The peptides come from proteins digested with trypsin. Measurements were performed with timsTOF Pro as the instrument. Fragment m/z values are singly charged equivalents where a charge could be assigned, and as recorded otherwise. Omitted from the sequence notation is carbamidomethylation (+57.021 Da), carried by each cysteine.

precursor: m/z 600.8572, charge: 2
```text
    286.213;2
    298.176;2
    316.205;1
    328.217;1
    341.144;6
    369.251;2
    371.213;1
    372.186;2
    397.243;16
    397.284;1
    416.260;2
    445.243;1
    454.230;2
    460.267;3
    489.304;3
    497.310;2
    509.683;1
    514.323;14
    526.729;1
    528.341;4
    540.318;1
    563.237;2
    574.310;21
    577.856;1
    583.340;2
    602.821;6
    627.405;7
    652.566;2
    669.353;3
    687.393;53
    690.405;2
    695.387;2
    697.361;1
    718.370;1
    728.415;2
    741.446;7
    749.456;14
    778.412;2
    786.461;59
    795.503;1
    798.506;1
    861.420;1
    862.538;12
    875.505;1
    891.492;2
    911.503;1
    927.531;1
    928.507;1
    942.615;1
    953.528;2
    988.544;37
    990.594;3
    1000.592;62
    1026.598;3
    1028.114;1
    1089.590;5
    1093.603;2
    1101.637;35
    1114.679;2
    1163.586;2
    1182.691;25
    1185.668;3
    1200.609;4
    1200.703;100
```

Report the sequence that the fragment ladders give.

Neutral mass 1199.700 Da (precursor m/z 600.8572, 2+).

The y series goes from the C-terminus, and its starting value is water plus a proton (19.018):
y ion 460.267: +441.249 = residues left unassigned
y ion 574.310: +114.043 = N
y ion 687.393: +113.083 = L/I
y ion 786.461: +99.068 = V
y ion 1000.592: +214.131 = perhaps L/I + T (order unknown)
y ion 1101.637: +101.045 = T
Interval from the last y ion to the full peptide (MH+): 99.07 = V

b ions read from the N-terminal end; the starting point is a proton (1.007):
b ion 514.323: +513.316 = residues left unassigned
b ion 627.405: +113.082 = L/I
b ion 741.446: +114.041 = N
b ion 927.531: +186.085 = W
b ion 1026.598: +99.067 = V
The whole peptide (MH+ - H2O) lies 156.10 above the last b ion, matching R

Result: VT[gap 214.131]VLNWVR, incomplete where a mass is shown. Read L as L or I.

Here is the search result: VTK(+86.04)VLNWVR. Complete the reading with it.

- K(+86.04): calculated 214.132, observed 214.131
Its calculated mass is 1199.703 Da, and the precursor gives 1199.700.

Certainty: very likely, 90%
Annotation: 397.24 -> b3-18; 460.27 -> y3; 514.32 -> b4; 528.34 -> internal TK(+86.04)VL; 574.31 -> y4; 627.41 -> b5; 687.39 -> y5; 741.45 -> b6; 786.46 -> y6; 927.53 -> b7; 1000.59 -> y7; 1026.60 -> b8; 1101.64 -> y8; 1200.70 -> p